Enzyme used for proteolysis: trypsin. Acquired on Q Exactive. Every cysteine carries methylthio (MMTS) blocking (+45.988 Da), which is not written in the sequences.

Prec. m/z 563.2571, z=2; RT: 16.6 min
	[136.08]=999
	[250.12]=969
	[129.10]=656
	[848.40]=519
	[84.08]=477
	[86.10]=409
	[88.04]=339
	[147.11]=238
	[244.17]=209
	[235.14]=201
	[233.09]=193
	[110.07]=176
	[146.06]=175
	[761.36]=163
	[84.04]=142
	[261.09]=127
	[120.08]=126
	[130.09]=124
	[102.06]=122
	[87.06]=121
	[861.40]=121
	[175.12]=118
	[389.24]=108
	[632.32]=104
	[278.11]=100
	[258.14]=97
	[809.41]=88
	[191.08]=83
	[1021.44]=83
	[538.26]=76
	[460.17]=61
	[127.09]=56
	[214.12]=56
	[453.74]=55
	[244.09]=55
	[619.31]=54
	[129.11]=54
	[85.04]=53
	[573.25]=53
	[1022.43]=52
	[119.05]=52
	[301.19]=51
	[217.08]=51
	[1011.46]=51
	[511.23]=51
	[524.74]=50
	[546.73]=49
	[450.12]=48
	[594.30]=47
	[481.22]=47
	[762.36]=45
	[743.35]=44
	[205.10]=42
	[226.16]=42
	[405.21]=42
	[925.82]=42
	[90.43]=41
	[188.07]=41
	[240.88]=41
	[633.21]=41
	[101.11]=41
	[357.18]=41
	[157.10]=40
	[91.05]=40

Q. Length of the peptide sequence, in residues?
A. Residue count: 9.

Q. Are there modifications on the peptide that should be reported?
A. None.

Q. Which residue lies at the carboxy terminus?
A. K (lysine).

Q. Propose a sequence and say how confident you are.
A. NYSENELEK, almost certain, 99%

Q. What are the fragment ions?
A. 84.04 Imm-E-H2O, 84.08 Imm-K-NH3, 86.10 Imm-L/I, 87.06 a1, 101.11 Imm-K, 102.06 Imm-E, 129.10 y1-H2O, 130.09 y1-NH3, 136.08 Imm-Y, 147.11 y1, 217.08 SE internal, 244.09 EN internal, 250.12 a2, 258.14 y2-H2O, 261.09 b2-NH3, 278.11 b2, 357.18 NEL internal, 389.24 y3, 460.17 SENE internal, 632.32 y5, 743.35 y6-H2O, 761.36 y6, 848.40 y7, 1011.46 y8

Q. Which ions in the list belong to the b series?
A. b2.

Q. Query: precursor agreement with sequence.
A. With a calculated m/z of 563.2566, the error comes to +0.9 ppm.

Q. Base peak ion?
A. Peak m/z 136.08 -> Imm-Y: the immonium ion of tyrosine.